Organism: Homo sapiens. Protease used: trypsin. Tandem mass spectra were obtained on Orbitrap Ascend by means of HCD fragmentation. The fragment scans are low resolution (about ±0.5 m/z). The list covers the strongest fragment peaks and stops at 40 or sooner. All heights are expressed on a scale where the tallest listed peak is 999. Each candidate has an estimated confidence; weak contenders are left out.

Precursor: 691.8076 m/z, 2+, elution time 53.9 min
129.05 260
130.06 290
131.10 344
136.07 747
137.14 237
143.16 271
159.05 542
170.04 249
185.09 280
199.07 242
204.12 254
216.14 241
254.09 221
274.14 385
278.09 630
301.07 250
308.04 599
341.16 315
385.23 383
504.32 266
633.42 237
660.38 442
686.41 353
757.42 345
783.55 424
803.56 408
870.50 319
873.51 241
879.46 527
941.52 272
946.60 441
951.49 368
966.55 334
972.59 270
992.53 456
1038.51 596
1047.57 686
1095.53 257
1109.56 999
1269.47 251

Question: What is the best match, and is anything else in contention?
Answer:
1) LC(+57.02)ASC(+57.02)WTYWK(+8.01) (confident)

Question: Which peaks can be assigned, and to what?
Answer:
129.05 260 ?
130.06 290 ?
131.10 344 ?
136.07 747 Y immonium
137.14 237 ?
143.16 271 ?
159.05 542 W immonium
170.04 249 ?
185.09 280 ?
199.07 242 ?
204.12 254 ?
216.14 241 ?
254.09 221 ?
274.14 385 b2
278.09 630 ?
301.07 250 ?
308.04 599 ?
341.16 315 y2
385.23 383 ?
504.32 266 y3
633.42 237 ?
660.38 442 ?
686.41 353 ?
757.42 345 ?
783.55 424 ?
803.56 408 ?
870.50 319 ?
873.51 241 ?
879.46 527 b7
941.52 272 ?
946.60 441 ?
951.49 368 y6
966.55 334 ?
972.59 270 ?
992.53 456 ?
1038.51 596 y7
1047.57 686 ?
1095.53 257 ?
1109.56 999 y8
1269.47 251 y9

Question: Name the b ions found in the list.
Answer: b2 and b7.